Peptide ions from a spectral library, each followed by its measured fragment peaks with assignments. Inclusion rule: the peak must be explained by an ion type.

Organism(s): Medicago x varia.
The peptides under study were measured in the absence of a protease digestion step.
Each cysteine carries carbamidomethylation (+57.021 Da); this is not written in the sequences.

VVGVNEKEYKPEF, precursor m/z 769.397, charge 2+
166.0859  7 (y1)
171.1491  100 (a2)
199.1441  43 (b2)
256.1654  72 (b3)
271.1401  17 (internal-GVN)
277.1180  34 (y2-H2O)
295.1287  7 (y2)
372.1879  19 (internal-NEK)
374.1693  8 (y3-H2O)
392.1809  68 (y3)
400.1824  17 (internal-GVNE)
421.2108  9 (internal-KEY)
501.2312  24 (internal-NEKE)
520.2772  14 (y4)
549.3035  14 (internal-KEYK)
940.4836  7 (y7)
Chance of being right: 99%

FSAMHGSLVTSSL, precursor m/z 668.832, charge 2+
132.1017  72 (y1)
201.1226  58 (y2-H2O)
207.1130  25 (a2)
217.0965  24 (b2-H2O)
219.1337  100 (y2)
235.1066  20 (b2)
282.1175  18 (internal-HGS)
288.1354  27 (b3-H2O)
395.2061  18 (internal-HGSL)
546.2489  45 (a5)
574.2394  34 (b5)
631.2674  19 (b6)
700.2806  26 (b7-H2O)
718.2974  60 (b7)
803.3873  29 (a8)
813.3724  37 (b8-H2O)
831.3795  56 (b8)
930.4470  29 (b9)
Chance of being right: 99%

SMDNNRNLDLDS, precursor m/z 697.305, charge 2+
191.0851  98 (a2)
203.0665  36 (y2-H2O)
219.0804  22 (b2)
221.0768  31 (y2)
334.1065  8 (b3)
718.2918  14 (b6)
804.3355  12 (a7)
815.3043  9 (b7-NH3)
832.3336  26 (b7)
1043.4171  17 (b9-NH3)
1060.4492  100 (b9)
1175.5195  10 (y10)
Chance of being right: 99%

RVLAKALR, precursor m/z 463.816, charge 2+
86.0961  46 (Imm-L/I)
112.0867  26 (Imm-R-NH3)
157.1085  21 (y1-H2O)
158.0925  17 (y1-NH3)
175.1190  100 (y1)
200.1394  10 (internal-AK)
239.1506  13 (b2-NH3)
271.1766  11 (y2-NH3)
311.2133  15 (b6-H2O++)
320.2187  12 (b6++)
359.2398  8 (y3)
440.2974  17 (b4)
455.3034  96 (parent-NH3++)
487.3342  11 (y4)
551.3664  14 (b5-NH3)
558.3721  27 (y5)
568.3942  22 (b5)
611.4368  21 (a6)
622.4051  11 (b6-NH3)
639.4308  27 (b6)
654.4305  11 (y6-NH3)
671.4562  51 (y6)
724.5189  35 (a7)
752.5148  15 (b7)
753.5031  14 (y7-NH3)
770.5264  45 (y7)
Chance of being right: 99%